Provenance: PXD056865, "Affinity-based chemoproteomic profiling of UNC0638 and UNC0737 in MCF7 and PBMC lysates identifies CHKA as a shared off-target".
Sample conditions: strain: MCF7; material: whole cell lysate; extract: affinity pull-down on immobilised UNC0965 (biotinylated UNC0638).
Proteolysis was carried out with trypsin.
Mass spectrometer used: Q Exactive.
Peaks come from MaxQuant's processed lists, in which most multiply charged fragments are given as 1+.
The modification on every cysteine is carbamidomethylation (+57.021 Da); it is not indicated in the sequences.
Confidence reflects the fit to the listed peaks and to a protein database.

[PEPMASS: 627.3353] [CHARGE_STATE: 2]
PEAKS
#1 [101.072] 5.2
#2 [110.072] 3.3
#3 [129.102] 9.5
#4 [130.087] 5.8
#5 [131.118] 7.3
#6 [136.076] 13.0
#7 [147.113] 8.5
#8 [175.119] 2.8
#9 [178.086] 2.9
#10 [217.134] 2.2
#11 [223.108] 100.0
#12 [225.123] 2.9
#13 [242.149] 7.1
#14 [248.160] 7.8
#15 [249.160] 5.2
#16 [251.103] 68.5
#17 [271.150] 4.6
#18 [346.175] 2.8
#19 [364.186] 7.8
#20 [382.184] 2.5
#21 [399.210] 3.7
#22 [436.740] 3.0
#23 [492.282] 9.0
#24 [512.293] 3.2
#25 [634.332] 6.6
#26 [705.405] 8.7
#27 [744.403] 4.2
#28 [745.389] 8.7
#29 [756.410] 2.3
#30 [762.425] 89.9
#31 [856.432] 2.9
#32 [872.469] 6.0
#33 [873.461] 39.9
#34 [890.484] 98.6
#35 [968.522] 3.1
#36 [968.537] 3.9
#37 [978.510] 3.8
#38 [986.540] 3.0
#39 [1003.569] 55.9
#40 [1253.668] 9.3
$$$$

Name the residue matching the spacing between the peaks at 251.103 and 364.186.
The spacing of 113.083 matches leucine or isoleucine (L/I), whose residue mass is 113.084.

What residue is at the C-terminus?
Lysine (K).

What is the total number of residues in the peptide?
Peptide length = 11 residues.

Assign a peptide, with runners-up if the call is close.
SYIQGGRPFTK
ID confidence: very strong

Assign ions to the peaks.
immonium Q 101.072, y1-H2O 129.102, y1-NH3 130.087, immonium Y 136.076, y1 147.113, a2 223.108, internal IQ 242.149, y2 248.160, b2 251.103, internal GGR 271.150, b3-H2O 346.175, b3 364.186, internal QGGR 399.210, y8-H2O++ 436.740, y4 492.282, y6 705.405, y7 762.425, y8-H2O 872.469, y8-NH3 873.461, y8 890.484, y9-NH3 986.540, y9 1003.569, p 1253.668

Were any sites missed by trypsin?
Missed cleavages: none.

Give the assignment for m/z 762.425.
m/z 762.425 corresponds to y7, i.e. the last 7 residues (GGRPFTK), charge 1+.

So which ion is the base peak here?
The peak at m/z 223.108 belongs to a2, i.e. the first 2 residues (SY), charge 1+, minus CO.

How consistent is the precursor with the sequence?
That is an error of -0.3 ppm, since the calculated m/z is 627.3355.